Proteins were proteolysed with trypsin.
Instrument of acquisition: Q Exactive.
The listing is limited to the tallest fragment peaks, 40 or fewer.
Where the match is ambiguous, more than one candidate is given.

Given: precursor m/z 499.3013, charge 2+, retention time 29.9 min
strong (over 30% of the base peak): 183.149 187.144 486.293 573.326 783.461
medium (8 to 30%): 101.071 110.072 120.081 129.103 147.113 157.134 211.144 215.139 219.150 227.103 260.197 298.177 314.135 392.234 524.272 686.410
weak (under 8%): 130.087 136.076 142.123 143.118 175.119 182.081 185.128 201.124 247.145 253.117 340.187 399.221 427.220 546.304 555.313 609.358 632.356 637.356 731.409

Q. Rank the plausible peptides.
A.
1. TIPLSPEIK - 0.99

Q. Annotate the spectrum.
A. {"y1": 147.113, "y2": 260.197, "y4": 486.293, "y5": 573.326, "y6": 686.410, "y7": 783.461, "y7++": 392.234, "b2": 215.139, "b6": 609.358, "y1-H2O": 129.103, "y1-NH3": 130.087, "y5-H2O": 555.313, "a2": 187.144, "IP-CO internal": 183.149, "LS internal": 201.124, "IP internal": 211.144, "PE internal": 227.103, "PLS internal": 298.177, "SPE internal": 314.135, "PEI internal": 340.187, "LSPE internal": 427.220, "PLSPE internal": 524.272, "PLSPEI internal": 637.356}

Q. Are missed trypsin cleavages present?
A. No site was missed.

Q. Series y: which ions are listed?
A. y1, y2, y4, y5, y6 and y7.

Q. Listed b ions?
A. b2 and b6.